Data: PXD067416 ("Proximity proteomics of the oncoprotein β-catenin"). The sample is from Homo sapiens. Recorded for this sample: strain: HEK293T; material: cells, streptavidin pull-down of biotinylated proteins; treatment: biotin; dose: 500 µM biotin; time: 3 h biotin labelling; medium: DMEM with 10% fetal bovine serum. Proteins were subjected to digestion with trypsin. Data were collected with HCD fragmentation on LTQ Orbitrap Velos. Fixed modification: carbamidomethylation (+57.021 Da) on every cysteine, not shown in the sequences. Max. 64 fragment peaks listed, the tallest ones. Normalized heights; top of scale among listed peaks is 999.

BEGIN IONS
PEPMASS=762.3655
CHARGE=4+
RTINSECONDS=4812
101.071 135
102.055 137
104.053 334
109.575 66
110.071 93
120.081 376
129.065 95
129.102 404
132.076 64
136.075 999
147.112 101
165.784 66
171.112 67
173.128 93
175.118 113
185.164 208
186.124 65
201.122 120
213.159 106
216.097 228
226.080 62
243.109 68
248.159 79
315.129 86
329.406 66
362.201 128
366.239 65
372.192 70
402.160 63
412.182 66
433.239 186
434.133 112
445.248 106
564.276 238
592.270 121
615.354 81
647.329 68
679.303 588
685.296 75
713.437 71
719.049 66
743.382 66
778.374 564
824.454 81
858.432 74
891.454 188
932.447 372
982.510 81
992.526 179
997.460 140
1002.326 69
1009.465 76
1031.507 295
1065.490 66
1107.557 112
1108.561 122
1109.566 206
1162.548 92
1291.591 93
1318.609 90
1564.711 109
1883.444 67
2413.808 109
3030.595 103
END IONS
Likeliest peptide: VIDRDGFEVMECIKGDQYIVDMANTK (confident)
Elemental formula: C130H208N34O44S3
Calculated monoisotopic mass: 3045.4246 Da
Precursor mass error: +2.7 ppm
Bond coverage: 14 of 25
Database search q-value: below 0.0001
Neutral mass: 3045.433 Da
Marked peaks: immonium Q (101.071) | immonium E (102.055) | immonium M (104.053) | immonium F (120.081) | y1-H2O (129.102) | immonium Y (136.075) | y1 (147.112) | a2 (185.164) | int. KG (186.124) | b2 (213.159) | int. NT (216.097) | y2 (248.159) | y3 (362.201) | y4 (433.239) | y5 (564.276) | y6 (679.303) | y7 (778.374) | y8 (891.454) | b8 (932.447) | b9 (1031.507) | b10 (1162.548) | b11 (1291.591) | b13 (1564.711)